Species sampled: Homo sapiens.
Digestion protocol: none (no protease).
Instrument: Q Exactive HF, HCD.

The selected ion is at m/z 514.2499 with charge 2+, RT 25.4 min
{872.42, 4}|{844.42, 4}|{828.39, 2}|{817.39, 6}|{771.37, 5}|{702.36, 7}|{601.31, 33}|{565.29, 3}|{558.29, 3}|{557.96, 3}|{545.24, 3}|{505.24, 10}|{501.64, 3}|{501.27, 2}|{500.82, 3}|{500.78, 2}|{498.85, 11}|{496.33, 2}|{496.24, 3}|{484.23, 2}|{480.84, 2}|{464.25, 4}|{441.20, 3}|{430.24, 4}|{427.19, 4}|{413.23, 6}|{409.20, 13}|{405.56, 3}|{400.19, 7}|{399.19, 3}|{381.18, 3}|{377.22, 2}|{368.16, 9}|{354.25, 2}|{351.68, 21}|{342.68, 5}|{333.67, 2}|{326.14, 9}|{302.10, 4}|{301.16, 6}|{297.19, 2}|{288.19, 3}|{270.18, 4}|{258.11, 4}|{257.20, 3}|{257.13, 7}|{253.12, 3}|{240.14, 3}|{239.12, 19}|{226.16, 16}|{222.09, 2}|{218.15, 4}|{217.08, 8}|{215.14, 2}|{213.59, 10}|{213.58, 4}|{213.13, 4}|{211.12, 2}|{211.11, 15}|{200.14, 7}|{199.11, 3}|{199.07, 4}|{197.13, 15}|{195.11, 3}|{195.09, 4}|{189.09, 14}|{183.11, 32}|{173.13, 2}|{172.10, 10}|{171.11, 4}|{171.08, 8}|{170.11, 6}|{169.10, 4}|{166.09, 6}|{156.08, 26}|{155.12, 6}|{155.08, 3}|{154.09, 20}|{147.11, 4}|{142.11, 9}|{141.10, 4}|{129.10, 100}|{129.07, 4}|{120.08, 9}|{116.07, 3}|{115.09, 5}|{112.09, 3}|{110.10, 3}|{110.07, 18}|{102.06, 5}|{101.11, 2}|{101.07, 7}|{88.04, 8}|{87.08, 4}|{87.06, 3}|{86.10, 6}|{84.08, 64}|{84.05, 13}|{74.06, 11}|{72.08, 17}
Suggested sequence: [-17.0265]-QVDTSTRTH
Estimated probability: 99%
Competing matches: -
Mods: cyclisation to pyroglutamate on the N-terminus; Elemental formula: C41H66N14O17; Mass error: +11.9 ppm; Explained intensity: 39%; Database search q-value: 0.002; From protein: Keratin, type II cytoskeletal 1 (KRT1, P04264); Neutral mass: 1026.485 Da
Ions assigned: 156.08 y(1); 257.13 y(2); 413.23 y(3); 601.31 y(5); 301.16 y(5)^2; 702.36 y(6); 351.68 y(6)^2; 817.39 y(7); 409.20 y(7)^2; 211.11 b(2); 326.14 b(3); 427.19 b(4); 771.37 b(7); 872.42 b(8); 239.12 y(2)-18; 342.68 y(6)-18^2; 400.19 y(7)-18^2; 84.05 a(1); 183.11 a(2); 399.19 a(4); 844.42 a(8); 505.24 parent-18^2; 72.08 imm(V); 74.06 imm(T); 88.04 imm(D); 101.07 imm(Q); 110.07 imm(H); 112.09 imm(R-17)